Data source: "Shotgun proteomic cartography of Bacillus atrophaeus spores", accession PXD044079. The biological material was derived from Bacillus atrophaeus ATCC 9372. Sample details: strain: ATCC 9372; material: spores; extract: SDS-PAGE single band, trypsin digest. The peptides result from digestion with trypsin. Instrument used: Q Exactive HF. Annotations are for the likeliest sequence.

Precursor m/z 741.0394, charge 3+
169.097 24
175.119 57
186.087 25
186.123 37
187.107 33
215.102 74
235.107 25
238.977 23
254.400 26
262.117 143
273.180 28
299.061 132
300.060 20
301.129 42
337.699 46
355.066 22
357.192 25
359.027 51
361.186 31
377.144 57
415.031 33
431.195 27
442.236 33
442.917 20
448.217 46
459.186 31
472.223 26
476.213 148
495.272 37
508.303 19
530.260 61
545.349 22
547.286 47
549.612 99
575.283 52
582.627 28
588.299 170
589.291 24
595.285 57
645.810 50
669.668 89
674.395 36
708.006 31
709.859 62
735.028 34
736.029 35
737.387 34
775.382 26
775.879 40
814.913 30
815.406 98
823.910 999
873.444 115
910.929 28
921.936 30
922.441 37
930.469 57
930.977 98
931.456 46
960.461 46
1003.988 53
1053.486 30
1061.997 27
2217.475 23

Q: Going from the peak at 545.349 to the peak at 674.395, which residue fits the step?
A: The gap is 129.046, which matches glutamate (E), residue mass 129.043.

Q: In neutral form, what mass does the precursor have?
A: Using (m/z − 1.00728) × 3, the mass is 2220.096 Da.

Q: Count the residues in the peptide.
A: 19 residues in total.

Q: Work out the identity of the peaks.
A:
175.119  y1+ +R
545.349  y4+ +TRI
273.180  y4++
674.395  y5+ +E
337.699  y5++
495.272  y8++ +VTD
588.299  y10++ +GE
645.810  y11++ +D
709.859  y12++ +K
775.382  y13++ +M
823.910  y14++ +P
873.444  y15++ +V
930.469  y16++ +N
1003.988  y17++ +F
669.668  y17+++
215.102  b2+ +VD
476.213  b4+ +FN
575.283  b5+ +V
931.456  b8+ +PMK
814.913  y14-H2O++
815.406  y14-NH3++
921.936  y16-NH3++
459.186  b4-NH3+
187.107  a2+
448.217  a4+
547.286  a5+
735.028  precursor-H2O+++
262.117  internal FN
357.192  internal PMK
361.186  internal FNV
377.144  internal DFN
472.223  internal PMKD
775.879  y13++ isotope
922.441  y16-NH3++ isotope
930.977  y16++ isotope

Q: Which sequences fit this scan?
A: VDFNVPMKDGEVTDETRIR
ID confidence: 99%